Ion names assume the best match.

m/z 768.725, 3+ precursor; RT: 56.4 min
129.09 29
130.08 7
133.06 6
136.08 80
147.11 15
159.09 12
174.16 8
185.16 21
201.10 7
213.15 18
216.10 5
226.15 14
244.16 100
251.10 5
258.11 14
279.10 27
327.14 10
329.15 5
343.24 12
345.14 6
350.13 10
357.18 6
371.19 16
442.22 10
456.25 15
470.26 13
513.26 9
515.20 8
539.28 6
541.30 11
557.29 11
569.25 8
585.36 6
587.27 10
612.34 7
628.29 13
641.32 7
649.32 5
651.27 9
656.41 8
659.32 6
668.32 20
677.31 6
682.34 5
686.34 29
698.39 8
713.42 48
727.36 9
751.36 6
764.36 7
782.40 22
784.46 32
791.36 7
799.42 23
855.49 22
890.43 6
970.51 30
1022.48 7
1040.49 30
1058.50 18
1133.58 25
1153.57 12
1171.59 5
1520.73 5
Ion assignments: 147.11 [y(1)]; 244.16 [y(2)]; 343.24 [y(3)]; 585.36 [y(5)]; 656.41 [y(6)]; 713.42 [y(7)]; 784.46 [y(8)]; 855.49 [y(9)]; 970.51 [y(10)]; 1133.58 [y(11)]; 456.25 [b(4)]; 557.29 [b(5)]; 686.34 [b(6)]; 799.42 [b(7)]; 1058.50 [b(10)]; 1171.59 [b(11)]; 1520.73 [b(14)]; 539.28 [b(5)-H2O]; 668.32 [b(6)-H2O]; 782.40 [b(7)-NH3]; 1040.49 [b(10)-H2O]; 1153.57 [b(11)-H2O]; 216.10 [int. NT]; 251.10 [int. YD-CO]; 258.11 [int. DAA]; 279.10 [int. YD]; 329.15 [int. AGAE]; 345.14 [int. ENT]; 350.13 [int. YDA]; 357.18 [int. LEN]; 371.19 [int. GAEL]; 136.08 [Imm-Y]
Suggested sequence: VLENTEIGDSIYDAAGAELVPK
Chance of being right: 99%
Other contenders: none found
Calculated monoisotopic mass: 2303.1533 Da | Matched intensity: 68% | Backbone bonds with an ion: 15 of 21 | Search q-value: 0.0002 | Neutral mass: 2303.153 Da

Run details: The digest was prepared with trypsin.